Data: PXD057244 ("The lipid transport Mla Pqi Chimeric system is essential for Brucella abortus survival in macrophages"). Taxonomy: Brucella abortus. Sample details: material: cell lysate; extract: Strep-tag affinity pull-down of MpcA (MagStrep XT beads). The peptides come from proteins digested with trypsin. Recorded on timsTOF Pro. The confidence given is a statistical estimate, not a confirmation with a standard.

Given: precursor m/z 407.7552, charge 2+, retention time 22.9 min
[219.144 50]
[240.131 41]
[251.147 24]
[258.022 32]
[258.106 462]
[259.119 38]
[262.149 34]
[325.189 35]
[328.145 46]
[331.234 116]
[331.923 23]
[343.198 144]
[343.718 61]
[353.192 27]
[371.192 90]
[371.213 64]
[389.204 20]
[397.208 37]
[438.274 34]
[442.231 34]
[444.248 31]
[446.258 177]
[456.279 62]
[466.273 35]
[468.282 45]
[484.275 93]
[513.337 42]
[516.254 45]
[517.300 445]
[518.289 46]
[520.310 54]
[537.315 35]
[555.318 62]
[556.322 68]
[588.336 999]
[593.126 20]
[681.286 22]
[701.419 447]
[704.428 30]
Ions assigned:
331.234 y3 +IAK
446.258 y4 +D
517.300 y5 +A
588.336 y6 +A
701.419 y7 +L
484.275 b5
456.279 a5
258.106 internal AAD
371.192 internal LAAD
Rank 1: ILAADIAK - confident
Share of listed intensity explained: 69%
Taxon: Brucella abortus